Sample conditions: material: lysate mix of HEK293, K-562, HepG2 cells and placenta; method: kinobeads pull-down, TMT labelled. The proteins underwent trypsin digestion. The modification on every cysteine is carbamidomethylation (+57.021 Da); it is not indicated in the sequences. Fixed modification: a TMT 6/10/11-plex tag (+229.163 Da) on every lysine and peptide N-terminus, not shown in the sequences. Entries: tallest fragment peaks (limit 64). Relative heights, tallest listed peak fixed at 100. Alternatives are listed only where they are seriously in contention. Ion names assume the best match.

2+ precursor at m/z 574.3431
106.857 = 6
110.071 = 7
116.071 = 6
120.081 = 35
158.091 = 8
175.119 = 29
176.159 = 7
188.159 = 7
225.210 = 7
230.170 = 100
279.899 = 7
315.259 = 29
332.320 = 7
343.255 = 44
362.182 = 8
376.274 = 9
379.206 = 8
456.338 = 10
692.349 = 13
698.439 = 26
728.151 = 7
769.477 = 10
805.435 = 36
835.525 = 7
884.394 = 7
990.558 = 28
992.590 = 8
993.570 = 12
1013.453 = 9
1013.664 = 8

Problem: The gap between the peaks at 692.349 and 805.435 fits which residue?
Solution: Delta = 113.086; match: leucine or isoleucine (L/I) (residue mass 113.084).

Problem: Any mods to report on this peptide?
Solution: Negative.

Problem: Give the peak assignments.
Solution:
175.119 → y1
379.206 → y3
692.349 → y7
805.435 → y8
343.255 → b1
456.338 → b2
698.439 → b5
769.477 → b6
158.091 → y1-NH3
362.182 → y3-NH3
315.259 → a1
120.081 → imm(F)
230.170 → whole tag

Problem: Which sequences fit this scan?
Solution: LLGQGAFGR
Estimated confidence: 95%

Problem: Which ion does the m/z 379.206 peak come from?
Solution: The signal at m/z 379.206 is annotated y3: the last 3 residues (FGR), charge 1+.